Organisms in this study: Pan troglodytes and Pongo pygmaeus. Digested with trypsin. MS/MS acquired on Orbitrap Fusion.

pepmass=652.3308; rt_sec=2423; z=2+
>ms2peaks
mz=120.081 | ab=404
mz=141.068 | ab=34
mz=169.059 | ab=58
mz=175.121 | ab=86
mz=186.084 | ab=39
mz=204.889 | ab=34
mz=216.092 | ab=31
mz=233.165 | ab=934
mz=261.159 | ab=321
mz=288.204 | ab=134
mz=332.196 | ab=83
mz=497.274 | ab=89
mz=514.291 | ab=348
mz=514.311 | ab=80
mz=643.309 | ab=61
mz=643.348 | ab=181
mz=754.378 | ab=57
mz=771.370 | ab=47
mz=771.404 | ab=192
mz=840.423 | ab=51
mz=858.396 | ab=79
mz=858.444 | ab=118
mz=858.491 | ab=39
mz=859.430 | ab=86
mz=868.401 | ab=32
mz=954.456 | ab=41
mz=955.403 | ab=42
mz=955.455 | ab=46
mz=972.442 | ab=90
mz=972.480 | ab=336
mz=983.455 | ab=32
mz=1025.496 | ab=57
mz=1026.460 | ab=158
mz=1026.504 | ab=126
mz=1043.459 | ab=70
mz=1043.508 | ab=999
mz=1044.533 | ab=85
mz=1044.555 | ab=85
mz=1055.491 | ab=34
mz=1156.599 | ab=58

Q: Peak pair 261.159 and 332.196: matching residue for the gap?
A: The observed gap, 71.037, agrees with the residue mass of alanine (A), 71.037.

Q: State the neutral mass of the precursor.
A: Result 1302.647 Da; calc: (m/z − 1.00728) × 2.

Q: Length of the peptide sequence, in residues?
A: Length: 11 residues.

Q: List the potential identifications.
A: FIANSQEPEIR (0.99)

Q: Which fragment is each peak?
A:
immonium F 120.081
y1 175.121
a2 233.165
b2 261.159
y2 288.204
b3 332.196
y4-NH3 497.274
y4 514.291
b6-H2O 643.309
y5 643.348
y6-NH3 754.378
y6 771.404
y7-H2O 840.423
y7 858.444
y8-H2O 954.456
y8-NH3 955.455
y8 972.480
y9-H2O 1025.496
y9-NH3 1026.504
y9 1043.508
y10 1156.599